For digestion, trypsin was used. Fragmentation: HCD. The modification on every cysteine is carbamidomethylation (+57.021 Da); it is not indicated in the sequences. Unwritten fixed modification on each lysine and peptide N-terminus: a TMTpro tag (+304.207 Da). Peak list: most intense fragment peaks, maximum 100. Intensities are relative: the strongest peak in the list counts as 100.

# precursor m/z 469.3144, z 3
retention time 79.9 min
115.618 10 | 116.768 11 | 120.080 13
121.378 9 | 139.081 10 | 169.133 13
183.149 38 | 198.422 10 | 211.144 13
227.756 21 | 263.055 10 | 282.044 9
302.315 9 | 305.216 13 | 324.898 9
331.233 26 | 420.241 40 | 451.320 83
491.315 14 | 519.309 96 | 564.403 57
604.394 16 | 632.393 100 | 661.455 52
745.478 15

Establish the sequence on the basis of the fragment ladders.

The precursor is at m/z 469.3144, its charge is 3+, and its neutral mass is 1404.921 Da.

Beginning at water plus a proton (19.018), read the y ions from the C-terminus:
y1 451.320: +432.302 = K(+304.21)
y2 564.403: +113.083 = L/I
y3 661.455: +97.052 = P
MH+ - last y ion: 744.47 = a gap that this step does not resolve

The b series goes from the N-terminus, and its starting value is a proton (1.007):
b1 420.241: +419.234 = D with the terminal +304.21
b2 519.309: +99.068 = V
b3 632.393: +113.084 = L/I
b4 745.478: +113.085 = L/I
Step from the final b ion to the whole peptide (MH+ - H2O): 642.44 = a gap that this step does not resolve

The spectrum matches DVLLPLK, whose calculated mass is 1404.920 Da. These steps cannot tell L from I.

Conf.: almost certain, 99%
Ion assignments: 451.320 = y1 +K; 564.403 = y2 +L; 661.455 = y3 +P; 331.233 = y3++; 420.241 = b1 +D; 519.309 = b2 +V; 632.393 = b3 +L; 745.478 = b4 +L; 491.315 = a2; 604.394 = a3; 183.149 = int. LP-CO; 211.144 = int. LP; 305.216 = cleaved tag